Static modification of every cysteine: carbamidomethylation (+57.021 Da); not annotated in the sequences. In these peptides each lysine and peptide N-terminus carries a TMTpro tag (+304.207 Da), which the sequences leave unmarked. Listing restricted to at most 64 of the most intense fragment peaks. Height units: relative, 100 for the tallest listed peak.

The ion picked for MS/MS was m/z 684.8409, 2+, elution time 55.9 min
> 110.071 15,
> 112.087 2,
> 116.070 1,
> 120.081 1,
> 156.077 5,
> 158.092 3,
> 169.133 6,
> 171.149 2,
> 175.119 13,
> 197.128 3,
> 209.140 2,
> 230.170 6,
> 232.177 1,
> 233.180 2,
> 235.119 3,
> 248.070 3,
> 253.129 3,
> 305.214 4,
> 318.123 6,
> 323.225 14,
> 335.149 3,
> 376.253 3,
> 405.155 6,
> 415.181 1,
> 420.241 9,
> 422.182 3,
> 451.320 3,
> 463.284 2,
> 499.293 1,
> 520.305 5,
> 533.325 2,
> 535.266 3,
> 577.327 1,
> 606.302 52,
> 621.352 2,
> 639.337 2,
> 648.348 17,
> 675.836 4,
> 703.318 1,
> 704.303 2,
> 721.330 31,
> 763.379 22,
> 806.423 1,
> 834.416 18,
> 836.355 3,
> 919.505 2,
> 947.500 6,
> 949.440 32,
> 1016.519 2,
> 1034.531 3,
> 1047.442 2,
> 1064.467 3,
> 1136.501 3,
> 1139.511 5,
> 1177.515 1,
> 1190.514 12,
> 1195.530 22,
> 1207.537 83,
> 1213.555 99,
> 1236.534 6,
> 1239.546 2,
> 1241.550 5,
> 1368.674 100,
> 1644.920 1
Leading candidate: DLDDALSCR
Estimated confidence: almost certain
Other possibilities: nothing close
PTMs: only the fixed ones
Precursor mass error: -0.2 ppm
Intensity explained: 51%
Backbone bonds with an ion: 8 of 8
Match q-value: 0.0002
Residues the ladder does not order: none
Peak labels:
m/z 1368.674: precursor
m/z 606.302: y5
m/z 949.440: y8
m/z 721.330: y6
m/z 763.379: b4
m/z 834.416: b5
m/z 648.348: b3
m/z 175.119: y1
m/z 420.241: b1
m/z 947.500: b6
m/z 318.123: y2-NH3
m/z 405.155: y3-NH3
m/z 305.214: intact tag
m/z 675.836: precursor-H2O^2
m/z 158.092: y1-NH3
m/z 335.149: y2
m/z 836.355: y7
m/z 1034.531: b7
m/z 535.266: y4
m/z 422.182: y3
m/z 1016.519: b7-H2O
m/z 112.087: imm. R-NH3
m/z 533.325: b2
m/z 704.303: y6-NH3
m/z 919.505: a6
m/z 703.318: y6-H2O
m/z 806.423: a5
m/z 415.181: internal LDDA

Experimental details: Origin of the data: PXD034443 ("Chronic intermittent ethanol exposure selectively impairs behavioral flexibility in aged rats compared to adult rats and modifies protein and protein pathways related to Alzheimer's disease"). The biological material was derived from Rattus norvegicus. Sample conditions: material: hippocampus; time: young adult (8 weeks old at start); tmt mix: ethanol gavage and water gavage rats; fraction: 12. Protease used: trypsin. Acquired on Q Exactive HF.